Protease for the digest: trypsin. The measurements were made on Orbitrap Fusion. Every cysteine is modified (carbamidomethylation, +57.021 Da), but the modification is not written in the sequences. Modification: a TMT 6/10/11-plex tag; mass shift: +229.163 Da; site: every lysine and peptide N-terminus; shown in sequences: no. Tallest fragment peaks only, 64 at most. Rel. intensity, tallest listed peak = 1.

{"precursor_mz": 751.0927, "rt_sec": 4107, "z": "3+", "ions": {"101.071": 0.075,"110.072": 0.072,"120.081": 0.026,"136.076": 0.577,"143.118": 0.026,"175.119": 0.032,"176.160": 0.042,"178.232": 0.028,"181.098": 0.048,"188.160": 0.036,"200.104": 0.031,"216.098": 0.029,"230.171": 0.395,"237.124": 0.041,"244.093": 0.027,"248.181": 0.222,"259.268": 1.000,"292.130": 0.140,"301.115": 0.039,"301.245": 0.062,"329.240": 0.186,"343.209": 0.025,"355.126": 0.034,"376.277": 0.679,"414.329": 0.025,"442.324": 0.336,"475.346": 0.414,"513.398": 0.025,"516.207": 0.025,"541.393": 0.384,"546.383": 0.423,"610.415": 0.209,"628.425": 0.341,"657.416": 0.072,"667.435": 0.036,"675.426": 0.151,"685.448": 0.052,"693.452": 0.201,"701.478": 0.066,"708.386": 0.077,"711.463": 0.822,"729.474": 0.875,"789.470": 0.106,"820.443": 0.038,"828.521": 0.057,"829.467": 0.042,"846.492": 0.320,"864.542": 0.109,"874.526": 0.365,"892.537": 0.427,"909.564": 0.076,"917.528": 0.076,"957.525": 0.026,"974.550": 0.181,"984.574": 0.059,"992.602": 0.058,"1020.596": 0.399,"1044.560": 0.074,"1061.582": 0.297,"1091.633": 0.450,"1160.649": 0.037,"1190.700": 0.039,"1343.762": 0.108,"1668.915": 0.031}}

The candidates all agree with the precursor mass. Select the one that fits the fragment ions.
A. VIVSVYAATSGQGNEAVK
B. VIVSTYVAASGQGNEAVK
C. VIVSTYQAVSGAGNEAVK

Candidate C: VIVSTYQAVSGAGNEAVK. Ion matches (b and y): 11 for A, 13 for B and 19 for C.

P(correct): 99%
Fragment ions: 729.474: b5, 711.463: b5-18, 376.277: y1, 136.076: imm Y, 1091.633: b8, 892.537: b6, 546.383: y3, 475.346: y2, 1020.596: b7, 230.171: whole tag, 541.393: b3, 874.526: b6-18, 628.425: b4, 442.324: b2, 846.492: y6, 1061.582: y9, 610.415: b4-18, 329.240: b1, 974.550: y8, 675.426: y4, 292.130: YQ internal, 864.542: a6, 789.470: y5, 917.528: y7, 101.071: imm Q, 1044.560: y9-17, 657.416: y4-18, 701.478: a5, 301.245: a1, 992.602: a7, 829.467: y6-17, 1190.700: b9, 301.115: GNE internal, 1160.649: y10, 200.104: QA internal, 216.098: SGA internal, 244.093: NE internal, 957.525: y8-17, 513.398: a3, 414.329: a2